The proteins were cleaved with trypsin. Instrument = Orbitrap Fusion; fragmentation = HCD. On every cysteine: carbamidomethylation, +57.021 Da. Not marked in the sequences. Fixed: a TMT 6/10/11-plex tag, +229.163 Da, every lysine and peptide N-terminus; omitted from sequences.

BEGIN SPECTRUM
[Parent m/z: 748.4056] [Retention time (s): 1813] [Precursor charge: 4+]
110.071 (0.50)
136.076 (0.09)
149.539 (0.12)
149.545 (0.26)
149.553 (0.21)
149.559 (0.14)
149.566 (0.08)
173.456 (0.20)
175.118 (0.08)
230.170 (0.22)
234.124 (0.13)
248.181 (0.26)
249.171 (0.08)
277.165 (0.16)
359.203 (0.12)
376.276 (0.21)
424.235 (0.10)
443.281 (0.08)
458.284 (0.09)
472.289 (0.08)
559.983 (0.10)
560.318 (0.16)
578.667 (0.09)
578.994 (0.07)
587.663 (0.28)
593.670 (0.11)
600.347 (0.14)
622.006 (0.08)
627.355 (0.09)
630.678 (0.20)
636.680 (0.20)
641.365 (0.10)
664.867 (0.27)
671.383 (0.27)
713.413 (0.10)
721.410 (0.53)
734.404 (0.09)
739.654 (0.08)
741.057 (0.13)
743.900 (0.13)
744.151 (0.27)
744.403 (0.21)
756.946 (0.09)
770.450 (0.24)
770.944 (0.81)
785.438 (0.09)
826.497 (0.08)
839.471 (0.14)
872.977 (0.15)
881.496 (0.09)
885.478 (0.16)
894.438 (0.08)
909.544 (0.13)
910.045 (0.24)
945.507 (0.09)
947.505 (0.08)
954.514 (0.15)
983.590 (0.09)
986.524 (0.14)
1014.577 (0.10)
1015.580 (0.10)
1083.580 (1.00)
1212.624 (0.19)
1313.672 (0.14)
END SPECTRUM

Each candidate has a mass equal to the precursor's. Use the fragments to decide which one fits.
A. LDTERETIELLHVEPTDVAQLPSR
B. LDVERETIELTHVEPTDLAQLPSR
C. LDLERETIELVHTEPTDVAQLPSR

Choice C, LDLERETIELVHTEPTDVAQLPSR. Number of matched b and y ions: 15 for A, 7 for B and 21 for C.

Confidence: 99%
Marked peaks:
175.12  y1 +R
359.20  y3 +PS
472.29  y4 +L
600.35  y5 +Q
671.38  y6 +A
770.45  y7 +V
885.48  y8 +D
986.52  y9 +T
1083.58  y10 +P
1212.62  y11 +E
1313.67  y12 +T
458.28  b2 +LD
664.87  b9^2
721.41  b10^2 +L
770.94  b11^2 +V
839.47  b12^2 +H
559.98  b12^3
593.67  b13^3 +T
954.51  b14^2 +E
636.68  b14^3
741.06  b17^3 +PTD
945.51  b14-H2O^2
743.90  parent-H2O^4
744.15  parent-NH3^4
110.07  H immonium
230.17  intact tag
560.32  b12^3 13C
744.40  parent-NH3^4 13C